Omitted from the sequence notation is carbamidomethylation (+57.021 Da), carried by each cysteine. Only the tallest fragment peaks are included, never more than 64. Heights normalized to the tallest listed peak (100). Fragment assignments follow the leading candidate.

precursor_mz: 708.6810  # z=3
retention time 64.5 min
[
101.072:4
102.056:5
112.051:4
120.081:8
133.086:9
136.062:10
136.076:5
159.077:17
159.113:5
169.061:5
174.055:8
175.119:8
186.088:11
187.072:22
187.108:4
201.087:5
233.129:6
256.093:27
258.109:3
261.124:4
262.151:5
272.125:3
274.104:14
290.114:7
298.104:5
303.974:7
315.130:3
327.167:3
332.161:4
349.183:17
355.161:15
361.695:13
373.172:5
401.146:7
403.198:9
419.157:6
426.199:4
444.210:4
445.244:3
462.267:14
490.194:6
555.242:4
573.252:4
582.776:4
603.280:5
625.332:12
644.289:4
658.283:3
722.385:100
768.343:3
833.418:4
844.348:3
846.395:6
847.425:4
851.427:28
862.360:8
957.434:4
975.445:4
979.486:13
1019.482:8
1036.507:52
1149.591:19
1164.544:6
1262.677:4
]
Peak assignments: {"175.119": "y1", "262.151": "y2", "349.183": "y3", "462.267": "y4", "625.332": "y5", "722.385": "y6", "361.695": "y6++", "851.427": "y7", "979.486": "y8", "1036.507": "y9", "1149.591": "y10", "1262.677": "y11", "187.072": "b2", "274.104": "b3", "373.172": "b4", "444.210": "b5", "573.252": "b6", "644.289": "b7", "862.360": "b8", "975.445": "b9", "445.244": "y4-NH3", "833.418": "y7-H2O", "1019.482": "y9-NH3", "169.061": "b2-H2O", "256.093": "b3-H2O", "355.161": "b4-H2O", "426.199": "b5-H2O", "555.242": "b6-H2O", "844.348": "b8-H2O", "957.434": "b9-H2O", "159.077": "a2", "159.113": "int SV-CO", "186.088": "int GQ", "187.108": "int SV", "201.087": "int AE", "233.129": "int PY-CO", "258.109": "int QE", "261.124": "int PY", "272.125": "int AEA", "290.114": "int AW[Dioxidation]", "315.130": "int GQE", "332.161": "int W[Dioxidation]L", "401.146": "int EAW[Dioxidation]-H2O", "403.198": "int AW[Dioxidation]L", "419.157": "int EAW[Dioxidation]", "490.194": "int AEAW[Dioxidation]", "101.072": "Q immonium", "102.056": "E immonium", "136.076": "Y immonium"}
Possible sequences:
  DASVAEAW[Dioxidation]LLGQEPYLSSR (confidence 90%)
Modified residues: dioxidation on W8; Molecular formula: C93H142N24O33; Matched intensity: 86%; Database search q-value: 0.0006; Source protein: Spectrin beta chain, non-erythrocytic 1 (Sptbn1, Q62261); Protein positions: 2025-2043; Organism: Mus musculus; Measured neutral mass: 2123.021 Da; Residues the ladder does not order: D1-A2

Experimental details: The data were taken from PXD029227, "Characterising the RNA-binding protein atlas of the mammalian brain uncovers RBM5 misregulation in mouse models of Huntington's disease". The sample originates from Mus musculus. Sample details: material: brain hemisphere dissociated cells; genotype: wild type (R6/2 littermate); treatment: UV cross-linked (254 nm); extract: oligo(dT) pull-down of RNA-bound peptides; method: Q Exactive HF, C18 nanoLC, DDA. Protein cleavage by trypsin. The peptide ions were fragmented by HCD.